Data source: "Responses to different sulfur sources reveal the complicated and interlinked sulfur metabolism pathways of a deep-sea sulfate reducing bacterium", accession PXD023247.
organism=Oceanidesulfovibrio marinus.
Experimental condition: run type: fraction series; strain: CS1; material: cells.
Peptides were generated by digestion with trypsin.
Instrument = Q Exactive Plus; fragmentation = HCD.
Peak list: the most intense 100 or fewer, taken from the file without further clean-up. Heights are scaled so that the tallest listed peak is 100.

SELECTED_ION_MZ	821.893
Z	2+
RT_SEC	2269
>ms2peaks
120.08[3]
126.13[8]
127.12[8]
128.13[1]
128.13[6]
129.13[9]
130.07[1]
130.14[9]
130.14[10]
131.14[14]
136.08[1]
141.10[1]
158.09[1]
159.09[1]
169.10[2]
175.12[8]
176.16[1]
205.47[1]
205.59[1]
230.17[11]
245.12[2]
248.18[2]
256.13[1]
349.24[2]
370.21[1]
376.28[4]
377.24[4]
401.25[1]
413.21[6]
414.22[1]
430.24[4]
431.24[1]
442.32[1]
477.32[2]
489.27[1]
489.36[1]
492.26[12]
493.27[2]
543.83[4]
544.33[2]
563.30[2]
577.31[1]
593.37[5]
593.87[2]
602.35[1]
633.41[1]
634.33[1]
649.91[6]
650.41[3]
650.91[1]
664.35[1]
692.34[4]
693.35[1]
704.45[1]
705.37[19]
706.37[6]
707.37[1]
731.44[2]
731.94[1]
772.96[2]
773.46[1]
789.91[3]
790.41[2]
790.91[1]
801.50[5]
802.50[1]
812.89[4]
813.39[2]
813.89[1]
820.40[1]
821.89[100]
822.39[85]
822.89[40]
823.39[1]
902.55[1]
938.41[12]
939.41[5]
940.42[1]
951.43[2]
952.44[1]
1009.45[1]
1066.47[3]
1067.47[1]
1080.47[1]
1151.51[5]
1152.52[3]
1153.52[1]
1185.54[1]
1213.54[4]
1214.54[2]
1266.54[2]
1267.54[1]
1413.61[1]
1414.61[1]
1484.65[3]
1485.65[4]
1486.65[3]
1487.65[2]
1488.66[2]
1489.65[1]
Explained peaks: 175.12 -> y1 +R | 430.24 -> y4 +PAS | 577.31 -> y5 +F | 634.33 -> y6 +G | 705.37 -> y7 +A | 951.43 -> y9 +MD | 1080.47 -> y10 +E | 1151.51 -> y11 +A | 1266.54 -> y12 +D | 377.24 -> b1 +(tmt)-F | 492.26 -> b2 +D | 563.30 -> b3 +A | 692.34 -> b4 +E | 938.41 -> b6 +MD | 1009.45 -> b7 +A | 1066.47 -> b8 +G | 1213.54 -> b9 +F | 158.09 -> y1-NH3 | 245.12 -> y2-NH3 | 413.21 -> y4-NH3 | 349.24 -> a1 | 664.35 -> a4 | 1185.54 -> a9 | 812.89 -> parent-H2O(2+) | 821.89 -> parent(2+) | 141.10 -> int. PA-CO | 169.10 -> int. PA | 256.13 -> int. PAS | 120.08 -> Imm-F | 230.17 -> whole tag | 126.13 -> reporter | 127.12 -> reporter | 128.13 -> reporter | 128.13 -> reporter | 129.13 -> reporter | 130.14 -> reporter | 130.14 -> reporter | 131.14 -> reporter | 414.22 -> y4-NH3 isotope | 431.24 -> y4 isotope | 493.27 -> b2 isotope | 693.35 -> b4 isotope | 706.37 -> y7 isotope | 707.37 -> y7 2nd isotope | 813.39 -> parent-H2O(2+) isotope | 813.89 -> parent-H2O(2+) 2nd isotope | 822.39 -> parent(2+) isotope | 822.89 -> parent(2+) 2nd isotope | 823.39 -> parent(2+) 3rd isotope | 939.41 -> b6 isotope | 940.42 -> b6 2nd isotope | 952.44 -> y9 isotope | 1067.47 -> b8 isotope | 1152.52 -> y11 isotope | 1153.52 -> y11 2nd isotope | 1214.54 -> b9 isotope | 1267.54 -> y12 isotope
Peptide candidates:
1) (tmt)-FDAEMDAGFPASR 99%
Mods: a TMT 6/10/11-plex tag on the N-terminus
Calculated monoisotopic mass: 1641.7660 Da
Explained intensity: 84%
Cleavages seen: 9 of 12
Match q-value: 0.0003
From protein: MmgE/PrpD family protein (DQK91_02570, A0A6P1ZNL8)
Measured neutral mass: 1641.771 Da